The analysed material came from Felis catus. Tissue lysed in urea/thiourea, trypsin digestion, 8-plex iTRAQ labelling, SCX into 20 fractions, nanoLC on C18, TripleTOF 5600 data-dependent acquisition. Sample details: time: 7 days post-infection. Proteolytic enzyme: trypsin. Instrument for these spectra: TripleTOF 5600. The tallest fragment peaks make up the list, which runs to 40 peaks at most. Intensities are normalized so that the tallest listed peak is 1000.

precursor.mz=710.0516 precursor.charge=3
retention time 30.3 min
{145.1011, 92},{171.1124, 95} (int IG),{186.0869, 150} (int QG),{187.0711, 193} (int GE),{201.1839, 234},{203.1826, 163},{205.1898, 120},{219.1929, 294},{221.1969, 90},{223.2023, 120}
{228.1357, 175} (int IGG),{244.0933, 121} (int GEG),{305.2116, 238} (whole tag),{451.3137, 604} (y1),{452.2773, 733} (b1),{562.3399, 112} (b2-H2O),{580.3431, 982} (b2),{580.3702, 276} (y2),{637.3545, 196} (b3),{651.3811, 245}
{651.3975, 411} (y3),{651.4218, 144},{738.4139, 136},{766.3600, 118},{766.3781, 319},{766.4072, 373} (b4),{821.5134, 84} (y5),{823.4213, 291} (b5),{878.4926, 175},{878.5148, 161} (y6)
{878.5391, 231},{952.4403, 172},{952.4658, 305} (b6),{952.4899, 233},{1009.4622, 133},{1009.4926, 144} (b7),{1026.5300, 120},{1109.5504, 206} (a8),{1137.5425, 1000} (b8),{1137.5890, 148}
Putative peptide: [iTRAQ8plex]-FQGEGEGQIGGLAEK[iTRAQ8plex], near certain, 99%
Modified residues: an iTRAQ 8-plex tag on the N-terminus and an iTRAQ 8-plex tag on K15; Molecular formula: C79[13C]14H150N24[15N]2O30; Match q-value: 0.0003; Source protein: IF rod domain-containing protein (NES, A0ABI7WPZ5); Organism: Felis catus; Order taken from the database: G11-L12